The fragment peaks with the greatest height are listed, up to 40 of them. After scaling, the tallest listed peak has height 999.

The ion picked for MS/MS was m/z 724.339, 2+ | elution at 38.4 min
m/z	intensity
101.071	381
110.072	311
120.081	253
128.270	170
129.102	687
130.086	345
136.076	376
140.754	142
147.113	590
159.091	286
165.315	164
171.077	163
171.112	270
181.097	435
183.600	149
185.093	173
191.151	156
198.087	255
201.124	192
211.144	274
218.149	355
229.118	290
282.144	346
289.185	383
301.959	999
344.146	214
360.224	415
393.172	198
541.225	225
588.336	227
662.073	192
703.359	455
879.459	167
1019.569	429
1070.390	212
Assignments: y1 +K 147.113, y2 +A 218.149, y3 +A 289.185, y4 +A 360.224, y6 +LD 588.336, y7 +D 703.359, y1-H2O 129.102, y1-NH3 130.086, y2-NH3 201.124, b2-H2O 198.087, b5-H2O 541.225, a1 101.071, int(LDD) 344.146, imm(W) 159.091
Suggested sequence: QSLDDWDLDAAAK
Confidence: secure
PTMs: none | Molecular formula: C62H94N16O24 | Theoretical neutral mass: 1446.6627 Da | Matched intensity: 46% | Backbone bonds with an ion: 6 of 12 | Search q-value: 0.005 | Observed mass: 1446.663 Da

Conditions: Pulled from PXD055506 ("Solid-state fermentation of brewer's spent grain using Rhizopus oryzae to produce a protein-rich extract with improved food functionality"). Species in the dataset: Hordeum vulgare and Rhizopus arrhizus. The sample: treatment: solid-state fermentation with Rhizopus oryzae. The peptides come from proteins digested with trypsin. Fragmentation was carried out by HCD, with Q Exactive HF as the instrument.